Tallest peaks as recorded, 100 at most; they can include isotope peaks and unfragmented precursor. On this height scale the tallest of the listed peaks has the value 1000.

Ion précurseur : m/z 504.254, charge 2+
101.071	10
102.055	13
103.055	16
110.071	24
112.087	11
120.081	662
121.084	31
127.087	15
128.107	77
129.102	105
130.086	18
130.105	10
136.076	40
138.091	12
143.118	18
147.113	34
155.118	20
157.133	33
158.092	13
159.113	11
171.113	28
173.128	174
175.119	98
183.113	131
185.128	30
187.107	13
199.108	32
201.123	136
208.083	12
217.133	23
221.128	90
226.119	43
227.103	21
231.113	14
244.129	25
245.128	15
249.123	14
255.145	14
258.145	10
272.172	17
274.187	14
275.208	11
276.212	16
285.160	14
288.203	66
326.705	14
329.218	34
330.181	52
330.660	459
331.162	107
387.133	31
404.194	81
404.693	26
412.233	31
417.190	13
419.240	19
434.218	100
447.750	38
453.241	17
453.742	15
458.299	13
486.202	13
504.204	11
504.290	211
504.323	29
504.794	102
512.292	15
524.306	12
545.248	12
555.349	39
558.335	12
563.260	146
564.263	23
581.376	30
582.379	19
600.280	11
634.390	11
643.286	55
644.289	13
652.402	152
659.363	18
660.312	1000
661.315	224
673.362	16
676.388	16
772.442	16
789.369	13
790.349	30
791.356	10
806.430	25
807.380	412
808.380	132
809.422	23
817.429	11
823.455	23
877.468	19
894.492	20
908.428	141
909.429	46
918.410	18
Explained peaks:
y(1) +R	175.119
y(2) +V	274.187
y(3) +C[Carbamidomethyl]	434.218
y(4) +E	563.260
y(5) +P	660.312
y(5) 2+	330.660
y(6) +F	807.380
y(6) 2+	404.194
y(7) +T	908.428
b(2) +VT	201.123
y(1)-NH3	158.092
y(3)-NH3	417.190
y(4)-H2O	545.248
y(5)-NH3	643.286
y(6)-H2O	789.369
y(6)-NH3	790.349
b(2)-H2O	183.113
b(3)-H2O	330.181
a(2)	173.128
PE-CO internal	199.108
FP-CO internal	217.133
TF-CO internal	221.128
PE internal	227.103
TF-H2O internal	231.113
FP internal	245.128
TF internal	249.123
PEC[Carbamidomethyl] internal	387.133
PEC[Carbamidomethyl]V internal	486.202
imm E	102.055
imm R-NH3	112.087
imm F	120.081
imm F isotope	121.084
y(5) 2+ isotope	331.162
y(6) 2+ isotope	404.693
y(4) isotope	564.263
y(5)-NH3 isotope	644.289
y(5) isotope	661.315
y(6)-NH3 isotope	791.356
y(6) isotope	808.380
y(7) isotope	909.429
Candidate: VTFPEC[Carbamidomethyl]VR [0.99]
Modifications: carbamidomethylation on C6
Protein: E3 ubiquitin-protein ligase MYCBP2 (MYCBP2, O75592)
Location: 2039-2046
Order not shown by the fragments: none

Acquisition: Organism(s): Homo sapiens. Experimental condition: material: right atrium biopsy; clinical group: mitral valve regurgitation; fraction: 7. The peptides result from digestion with trypsin. The mass spectrometer used was Q Exactive, with HCD as the fragmentation method.